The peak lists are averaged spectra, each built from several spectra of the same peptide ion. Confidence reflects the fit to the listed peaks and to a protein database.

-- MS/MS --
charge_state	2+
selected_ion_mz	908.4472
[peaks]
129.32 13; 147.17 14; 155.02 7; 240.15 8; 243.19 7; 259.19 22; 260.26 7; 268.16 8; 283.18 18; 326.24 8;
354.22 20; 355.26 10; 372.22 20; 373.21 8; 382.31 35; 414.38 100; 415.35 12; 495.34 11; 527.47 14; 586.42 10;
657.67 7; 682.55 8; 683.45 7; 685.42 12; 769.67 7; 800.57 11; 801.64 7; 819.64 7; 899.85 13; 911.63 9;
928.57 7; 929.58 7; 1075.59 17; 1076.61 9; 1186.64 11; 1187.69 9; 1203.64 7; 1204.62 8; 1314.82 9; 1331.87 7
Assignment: EELLQQFQDVGSHGTK, 0.99
Chemical formula: C78H122N22O28; Calculated mass: 1814.8799 Da; Cleavages seen: 10 of 15
Explained peaks: 147.17 -> y1+, 259.19 -> b2+, 354.22 -> b3-H2O+, 372.22 -> b3+, 586.42 -> y6+, 685.42 -> y7+, 800.57 -> y8+, 801.64 -> y8+ isotope, 928.57 -> y9+, 1075.59 -> y10+, 1076.61 -> y10+ isotope, 1186.64 -> y11-NH3+, 1187.69 -> y11-NH3+ isotope, 1203.64 -> y11+, 1331.87 -> y12+

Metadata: Species sampled: Zea mays. The experiment used HCD for fragmentation. Fragments were measured at unit resolution, so match them within 0.5 m/z.